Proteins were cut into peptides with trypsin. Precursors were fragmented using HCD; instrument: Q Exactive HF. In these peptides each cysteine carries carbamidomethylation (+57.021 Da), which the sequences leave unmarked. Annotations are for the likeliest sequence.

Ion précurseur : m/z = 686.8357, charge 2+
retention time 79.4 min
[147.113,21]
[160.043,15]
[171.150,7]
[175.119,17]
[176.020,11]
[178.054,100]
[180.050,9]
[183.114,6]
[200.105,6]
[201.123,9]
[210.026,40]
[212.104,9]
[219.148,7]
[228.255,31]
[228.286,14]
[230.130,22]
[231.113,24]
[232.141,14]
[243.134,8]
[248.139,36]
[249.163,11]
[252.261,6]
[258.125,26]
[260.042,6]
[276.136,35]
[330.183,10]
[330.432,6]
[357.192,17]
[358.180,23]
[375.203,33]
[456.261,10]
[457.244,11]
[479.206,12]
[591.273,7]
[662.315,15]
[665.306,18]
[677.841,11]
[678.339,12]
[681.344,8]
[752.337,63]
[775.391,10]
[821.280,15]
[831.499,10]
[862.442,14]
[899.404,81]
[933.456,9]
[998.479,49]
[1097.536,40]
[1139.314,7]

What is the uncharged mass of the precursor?
The expression (m/z − 1.00728) × 2 evaluates to 1371.657 Da.

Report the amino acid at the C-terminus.
Arginine, written R.

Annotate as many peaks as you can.
175.119 -> y1 +R; 232.141 -> y2 +G; 479.206 -> y4 +SC; 665.306 -> y6 +SV; 752.337 -> y7 +S; 899.404 -> y8 +F; 998.479 -> y9 +V; 1097.536 -> y10 +V; 276.136 -> b2 +QF; 375.203 -> b3 +V; 258.125 -> b2-H2O; 357.192 -> b3-H2O; 358.180 -> b3-NH3; 456.261 -> b4-H2O; 457.244 -> b4-NH3; 248.139 -> a2; 677.841 -> parent-H2O^2; 678.339 -> parent-H2O^2 isotope

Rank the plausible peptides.
QFVVFSSVSCGR
Chance of being right: 0.99
Competing matches: none

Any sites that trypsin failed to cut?
It has none.